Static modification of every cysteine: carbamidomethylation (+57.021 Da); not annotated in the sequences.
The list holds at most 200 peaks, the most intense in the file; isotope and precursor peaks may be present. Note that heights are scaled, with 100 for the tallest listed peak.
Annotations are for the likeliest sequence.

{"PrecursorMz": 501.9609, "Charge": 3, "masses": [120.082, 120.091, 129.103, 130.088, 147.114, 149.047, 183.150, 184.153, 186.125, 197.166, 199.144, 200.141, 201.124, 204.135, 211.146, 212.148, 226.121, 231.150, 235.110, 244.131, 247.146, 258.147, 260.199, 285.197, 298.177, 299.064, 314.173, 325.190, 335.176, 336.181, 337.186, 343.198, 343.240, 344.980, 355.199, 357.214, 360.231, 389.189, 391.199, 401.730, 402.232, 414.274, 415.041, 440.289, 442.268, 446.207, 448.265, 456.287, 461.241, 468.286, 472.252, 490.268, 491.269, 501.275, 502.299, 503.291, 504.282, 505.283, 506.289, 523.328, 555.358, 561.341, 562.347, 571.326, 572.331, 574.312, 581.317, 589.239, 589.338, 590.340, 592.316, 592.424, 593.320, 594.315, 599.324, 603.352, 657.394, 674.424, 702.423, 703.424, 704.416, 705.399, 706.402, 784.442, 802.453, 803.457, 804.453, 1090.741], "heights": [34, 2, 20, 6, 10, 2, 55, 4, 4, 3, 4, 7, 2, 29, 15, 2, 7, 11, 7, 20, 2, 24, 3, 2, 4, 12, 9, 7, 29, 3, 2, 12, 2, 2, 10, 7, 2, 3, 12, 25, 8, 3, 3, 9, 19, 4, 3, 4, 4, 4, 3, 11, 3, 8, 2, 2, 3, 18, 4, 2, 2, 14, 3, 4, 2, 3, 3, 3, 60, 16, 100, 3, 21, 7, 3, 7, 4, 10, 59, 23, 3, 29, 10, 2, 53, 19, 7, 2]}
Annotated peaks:
m/z 147.11: y1
m/z 204.14: y2
m/z 335.18: y3
m/z 448.27: y4
m/z 505.28: y5
m/z 592.32: y6
m/z 705.40: y7
m/z 802.45: y8
m/z 401.73: y8++
m/z 244.13: b2
m/z 343.20: b3
m/z 442.27: b4
m/z 589.34: b5
m/z 702.42: b6
m/z 129.10: y1-H2O
m/z 130.09: y1-NH3
m/z 186.13: y2-H2O
m/z 784.44: y8-H2O
m/z 226.12: b2-H2O
m/z 325.19: b3-H2O
m/z 571.33: b5-H2O
m/z 414.27: a4
m/z 561.34: a5
m/z 674.42: a6
m/z 183.15: int. LP-CO
m/z 199.14: int. VV
m/z 201.12: int. IS
m/z 211.15: int. LP
m/z 247.15: int. VF
m/z 258.15: int. ISG
m/z 298.18: int. PIS
m/z 314.17: int. DVV
m/z 355.20: int. PISG
m/z 360.23: int. VFL
m/z 389.19: int. SGLM
m/z 461.24: int. DVVF
m/z 468.29: int. PISGL
m/z 599.32: int. PISGLM
m/z 120.08: Imm-F
m/z 184.15: int. LP-CO iso1
m/z 212.15: int. LP iso1
m/z 336.18: y3 iso1
m/z 402.23: y8++ iso1
m/z 506.29: y5 iso1
m/z 562.35: a5 iso1
m/z 572.33: b5-H2O iso1
m/z 590.34: b5 iso1
m/z 593.32: y6 iso1
m/z 703.42: b6 iso1
m/z 706.40: y7 iso1
m/z 803.46: y8 iso1
m/z 804.45: y8 iso2
Candidate: KDVVFLPISGLMGK, 99%
Calculated mass: 1502.8531 Da | Error: +5.2 ppm | Intensity explained: 83% | Bonds covered: 12 of 13 | Measured neutral mass: 1502.861 Da | Residues whose order the peaks leave open: K1-D2

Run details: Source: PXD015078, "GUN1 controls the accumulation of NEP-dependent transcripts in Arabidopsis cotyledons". Origin (species): Arabidopsis thaliana. Sample conditions: strain: Col-0; genotype: wild type; material: seedlings (cotyledons); treatment: lincomycin; time: 6 days after sowing; extract: soluble protein fraction. The digest was prepared with trypsin. The mass spectrometer used for acquisition was Q Exactive.